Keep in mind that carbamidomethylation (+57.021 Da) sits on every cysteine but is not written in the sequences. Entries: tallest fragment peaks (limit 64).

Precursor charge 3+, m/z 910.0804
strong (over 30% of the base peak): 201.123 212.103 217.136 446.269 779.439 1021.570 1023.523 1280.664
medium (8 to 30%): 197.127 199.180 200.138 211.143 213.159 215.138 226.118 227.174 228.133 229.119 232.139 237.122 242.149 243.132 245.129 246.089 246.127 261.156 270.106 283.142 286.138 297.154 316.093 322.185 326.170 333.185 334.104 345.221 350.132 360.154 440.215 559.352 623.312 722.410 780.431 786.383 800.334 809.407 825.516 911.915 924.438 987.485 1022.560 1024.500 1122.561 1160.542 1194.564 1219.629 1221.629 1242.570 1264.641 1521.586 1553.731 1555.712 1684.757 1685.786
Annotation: [(232.139, "y2"), (333.185, "y3"), (446.269, "y4"), (559.352, "y5"), (722.410, "y6"), (779.439, "y7"), (1021.570, "y9"), (1264.641, "y11"), (1553.731, "y13"), (1684.757, "y14"), (1242.570, "y21 2+"), (245.129, "b2"), (360.154, "b3"), (1521.586, "b13"), (217.136, "a2"), (316.093, "int. MDS-H2O"), (334.104, "int. MDS"), (350.132, "int. EGY")]
Shortlist:
1. IMDSMLSEHMCEGWLEGYLLTGR (very high, 99%)
Modified residues: only the fixed ones | Error: +1.1 ppm | Explained intensity: 40% | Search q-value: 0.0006 | Stretches of unproven order: I1-M2, S4-H9, C11-E12, L15-E16, G22-R23

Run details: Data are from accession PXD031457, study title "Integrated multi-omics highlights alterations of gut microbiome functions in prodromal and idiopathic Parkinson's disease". Sample details: organism: human gut metagenome; material: feces. Enzymatic digestion was performed using trypsin. The instrument in this experiment was Q Exactive HF.